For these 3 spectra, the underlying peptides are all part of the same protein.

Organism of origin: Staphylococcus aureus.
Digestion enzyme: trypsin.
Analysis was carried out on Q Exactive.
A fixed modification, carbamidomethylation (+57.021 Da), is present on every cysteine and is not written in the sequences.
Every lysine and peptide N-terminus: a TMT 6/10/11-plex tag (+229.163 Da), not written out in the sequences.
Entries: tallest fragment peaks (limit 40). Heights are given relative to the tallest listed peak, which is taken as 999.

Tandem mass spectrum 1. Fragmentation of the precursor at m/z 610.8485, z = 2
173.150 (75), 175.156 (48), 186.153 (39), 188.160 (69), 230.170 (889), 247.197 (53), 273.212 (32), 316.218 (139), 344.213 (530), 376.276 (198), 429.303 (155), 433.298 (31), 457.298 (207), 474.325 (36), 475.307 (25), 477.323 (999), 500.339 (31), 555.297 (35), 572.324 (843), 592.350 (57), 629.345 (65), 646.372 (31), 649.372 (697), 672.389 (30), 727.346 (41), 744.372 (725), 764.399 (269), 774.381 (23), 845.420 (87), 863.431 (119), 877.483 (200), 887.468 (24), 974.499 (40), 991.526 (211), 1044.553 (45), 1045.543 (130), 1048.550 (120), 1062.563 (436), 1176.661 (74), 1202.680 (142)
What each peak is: [(376.276, "y1 +K"), (477.323, "y2 +T"), (592.350, "y3 +D"), (649.372, "y4 +G"), (764.399, "y5 +D"), (877.483, "y6 +L"), (344.213, "b1 +N"), (457.298, "b2 +L"), (572.324, "b3 +D"), (629.345, "b4 +G"), (744.372, "b5 +D"), (845.420, "b6 +T"), (555.297, "b3-NH3"), (727.346, "b5-NH3"), (316.218, "a1"), (429.303, "a2"), (230.170, "intact tag")]
Putative IDs:
1. NLDGDTK (confidence 0.99)

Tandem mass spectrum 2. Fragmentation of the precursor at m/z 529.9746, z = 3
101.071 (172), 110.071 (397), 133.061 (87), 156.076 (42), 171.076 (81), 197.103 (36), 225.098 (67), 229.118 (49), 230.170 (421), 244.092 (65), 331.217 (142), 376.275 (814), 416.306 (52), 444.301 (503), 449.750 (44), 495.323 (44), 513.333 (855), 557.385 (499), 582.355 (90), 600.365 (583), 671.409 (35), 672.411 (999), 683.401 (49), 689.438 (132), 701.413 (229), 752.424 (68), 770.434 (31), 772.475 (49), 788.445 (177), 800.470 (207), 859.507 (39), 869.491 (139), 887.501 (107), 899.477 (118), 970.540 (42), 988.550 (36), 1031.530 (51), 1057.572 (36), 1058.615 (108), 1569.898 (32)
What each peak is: [(376.275, "y1 +K"), (513.333, "y2 +H"), (600.365, "y3 +S"), (701.413, "y4 +T"), (788.445, "y5 +S"), (1031.530, "y7 +DQ"), (331.217, "b1 +T"), (444.301, "b2 +L"), (557.385, "b3 +L"), (672.411, "b4 +D"), (800.470, "b5 +Q"), (887.501, "b6 +S"), (988.550, "b7 +T"), (495.323, "y2-H2O"), (582.355, "y3-H2O"), (683.401, "y4-H2O"), (770.434, "y5-H2O"), (899.477, "y6-NH3"), (449.750, "y6-H2O(2+)"), (869.491, "b6-H2O"), (970.540, "b7-H2O"), (1057.572, "b8-H2O"), (416.306, "a2"), (772.475, "a5"), (859.507, "a6"), (197.103, "int(SH-CO)"), (225.098, "int(SH)"), (229.118, "int(LD)"), (244.092, "int(DQ)"), (101.071, "imm Q"), (110.071, "imm H"), (230.170, "intact tag")]
Putative IDs:
1. TLLDQSTSHK (confidence 0.99)

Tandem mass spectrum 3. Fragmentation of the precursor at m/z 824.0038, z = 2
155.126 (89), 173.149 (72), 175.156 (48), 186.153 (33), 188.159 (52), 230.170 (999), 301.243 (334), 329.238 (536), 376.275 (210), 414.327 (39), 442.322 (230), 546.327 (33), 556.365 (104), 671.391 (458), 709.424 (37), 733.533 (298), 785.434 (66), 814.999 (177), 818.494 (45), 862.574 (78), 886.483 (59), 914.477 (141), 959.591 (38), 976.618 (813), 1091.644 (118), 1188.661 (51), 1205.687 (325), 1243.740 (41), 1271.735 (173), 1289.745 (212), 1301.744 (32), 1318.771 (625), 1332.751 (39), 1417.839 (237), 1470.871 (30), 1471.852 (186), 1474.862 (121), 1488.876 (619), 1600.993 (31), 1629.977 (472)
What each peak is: [(376.275, "y1 +K"), (733.533, "y2 +K"), (862.574, "y3 +E"), (976.618, "y4 +N"), (1091.644, "y5 +D"), (546.327, "y5(2+)"), (1205.687, "y6 +N"), (1318.771, "y7 +L"), (329.238, "b1 +V"), (442.322, "b2 +L"), (556.365, "b3 +N"), (671.391, "b4 +D"), (785.434, "b5 +N"), (914.477, "b6 +E"), (1271.735, "b7 +K"), (959.591, "y4-NH3"), (1188.661, "y6-NH3"), (1301.744, "y7-NH3"), (301.243, "a1"), (414.327, "a2"), (886.483, "a6"), (1243.740, "a7"), (814.999, "prec-H2O(2+)"), (230.170, "intact tag")]
Putative IDs:
1. VLNDNEKK (confidence 0.99)

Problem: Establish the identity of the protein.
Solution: Uncharacterized leukocidin-like protein 1 (SAV2004, Q99SN8).

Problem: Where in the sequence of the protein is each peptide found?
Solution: NLDGDTK (42-48), TLLDQSTSHK (184-193), VLNDNEKK (331-338).

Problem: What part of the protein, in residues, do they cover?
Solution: Out of 338 residues, 25; that is 7%.